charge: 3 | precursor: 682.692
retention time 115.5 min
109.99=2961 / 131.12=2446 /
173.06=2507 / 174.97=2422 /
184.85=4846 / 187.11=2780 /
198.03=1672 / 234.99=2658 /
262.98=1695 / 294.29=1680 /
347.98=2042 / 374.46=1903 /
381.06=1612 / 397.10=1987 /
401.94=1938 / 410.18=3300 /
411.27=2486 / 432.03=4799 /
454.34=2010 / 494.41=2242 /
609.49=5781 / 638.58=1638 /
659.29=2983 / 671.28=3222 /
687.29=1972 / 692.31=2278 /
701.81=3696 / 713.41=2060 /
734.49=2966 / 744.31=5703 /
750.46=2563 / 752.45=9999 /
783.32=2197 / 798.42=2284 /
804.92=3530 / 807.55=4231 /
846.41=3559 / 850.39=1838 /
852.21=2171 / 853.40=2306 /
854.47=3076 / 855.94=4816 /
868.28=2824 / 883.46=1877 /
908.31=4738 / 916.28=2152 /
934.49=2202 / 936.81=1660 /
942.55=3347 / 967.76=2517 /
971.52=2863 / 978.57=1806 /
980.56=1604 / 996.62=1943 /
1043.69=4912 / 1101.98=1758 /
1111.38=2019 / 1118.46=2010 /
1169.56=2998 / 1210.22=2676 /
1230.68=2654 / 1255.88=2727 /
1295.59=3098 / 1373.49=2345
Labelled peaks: {"y1": 174.97, "b3-H2O": 198.03, "y8^2": 381.06, "y12^2": 609.49, "b13^2 or y13^2": 687.29, "b18^2": 908.31, "y17^2": 916.28, "b19^2": 936.81, "y11": 1118.46, "b13 or y13": 1373.49}
Best candidate: SGATKMPRVTC(cam)PSTGLGLGR
Match probability: 0.55
Measured neutral mass: 2045.054 Da

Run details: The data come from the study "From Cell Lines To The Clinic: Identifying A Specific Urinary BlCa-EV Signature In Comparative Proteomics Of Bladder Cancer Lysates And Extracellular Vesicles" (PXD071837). Biological source: Homo sapiens. The digestion used trypsin. Instrument and fragmentation method: Orbitrap Eclipse, HCD. Fragment masses are of low resolution, good to about 0.5 m/z.